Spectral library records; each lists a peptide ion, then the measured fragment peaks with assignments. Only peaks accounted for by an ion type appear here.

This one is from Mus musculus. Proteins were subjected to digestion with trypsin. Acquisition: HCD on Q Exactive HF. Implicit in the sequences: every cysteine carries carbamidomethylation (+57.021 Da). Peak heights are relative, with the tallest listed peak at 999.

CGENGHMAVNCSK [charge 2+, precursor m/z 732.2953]
110.072 = 779 imm. H
129.102 = 999 y1-H2O
130.086 = 279 y1-NH3
133.043 = 410 a1
147.113 = 724 y1
218.060 = 311 b2
234.145 = 448 y2
347.103 = 361 b3
394.173 = 570 y3
508.220 = 683 y4
607.289 = 293 y5
655.228 = 316 b6
678.323 = 491 y6
723.791 = 291 precursor-NH3^2
786.268 = 285 b7
809.368 = 477 y7
857.311 = 308 b8
956.377 = 300 b9
Estimated confidence: 99%

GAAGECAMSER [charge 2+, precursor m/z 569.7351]
101.071 = 649 a2
102.055 = 238 imm. E
129.066 = 999 b2
133.043 = 187 imm. C(cam)
175.119 = 879 y1
200.104 = 243 b3
257.124 = 136 b4
258.108 = 130 int AGE
391.194 = 309 y3
522.234 = 445 y4
593.268 = 560 y5
753.298 = 976 y6
882.339 = 182 y7
939.365 = 703 y8
1010.397 = 184 y9
Estimated confidence: 99%